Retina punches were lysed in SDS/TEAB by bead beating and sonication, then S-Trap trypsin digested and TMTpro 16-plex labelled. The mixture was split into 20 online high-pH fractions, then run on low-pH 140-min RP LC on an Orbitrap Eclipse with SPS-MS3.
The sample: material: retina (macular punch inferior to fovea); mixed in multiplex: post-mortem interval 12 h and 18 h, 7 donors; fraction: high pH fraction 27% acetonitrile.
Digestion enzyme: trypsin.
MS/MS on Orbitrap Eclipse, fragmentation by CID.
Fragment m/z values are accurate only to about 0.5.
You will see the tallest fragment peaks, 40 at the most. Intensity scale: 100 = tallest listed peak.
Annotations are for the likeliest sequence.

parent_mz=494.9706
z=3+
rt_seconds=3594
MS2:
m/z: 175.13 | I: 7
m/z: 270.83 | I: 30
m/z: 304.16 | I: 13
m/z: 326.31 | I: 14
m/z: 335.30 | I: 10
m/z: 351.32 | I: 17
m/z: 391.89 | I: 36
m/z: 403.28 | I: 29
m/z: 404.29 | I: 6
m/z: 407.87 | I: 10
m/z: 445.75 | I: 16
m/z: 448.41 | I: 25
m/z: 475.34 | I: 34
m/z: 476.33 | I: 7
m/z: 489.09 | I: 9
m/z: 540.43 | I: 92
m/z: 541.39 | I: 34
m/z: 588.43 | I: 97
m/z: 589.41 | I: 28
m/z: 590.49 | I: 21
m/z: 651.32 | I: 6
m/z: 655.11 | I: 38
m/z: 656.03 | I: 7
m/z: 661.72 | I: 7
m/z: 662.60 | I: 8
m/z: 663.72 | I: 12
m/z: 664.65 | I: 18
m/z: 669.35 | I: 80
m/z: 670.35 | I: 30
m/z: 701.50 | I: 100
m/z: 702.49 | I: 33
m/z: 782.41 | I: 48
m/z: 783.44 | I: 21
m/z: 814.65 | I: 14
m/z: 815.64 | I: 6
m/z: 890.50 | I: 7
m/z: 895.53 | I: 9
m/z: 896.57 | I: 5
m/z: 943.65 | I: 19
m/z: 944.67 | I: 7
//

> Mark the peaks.
175.13 -> y1, 304.16 -> y2, 403.28 -> y3, 540.43 -> y4, 270.83 -> y4++, 669.35 -> y5, 335.30 -> y5++, 782.41 -> y6, 391.89 -> y6++, 895.53 -> y7, 448.41 -> y7++, 475.34 -> b2, 588.43 -> b3, 701.50 -> b4, 351.32 -> b4++, 814.65 -> b5, 407.87 -> b5++, 943.65 -> b6, 655.11 -> b9++, 651.32 -> y5-H2O, 326.31 -> y5-H2O++, 489.09 -> p-H2O+++, 404.29 -> y3 13C, 476.33 -> b2 13C, 541.39 -> y4 13C, 589.41 -> b3 13C, 670.35 -> y5 13C, 702.49 -> b4 13C, 783.44 -> y6 13C, 815.64 -> b5 13C, 896.57 -> y7 13C, 944.67 -> b6 13C

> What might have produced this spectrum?
(+304.21)-AVLLLEHVER
Chance of being right: 99%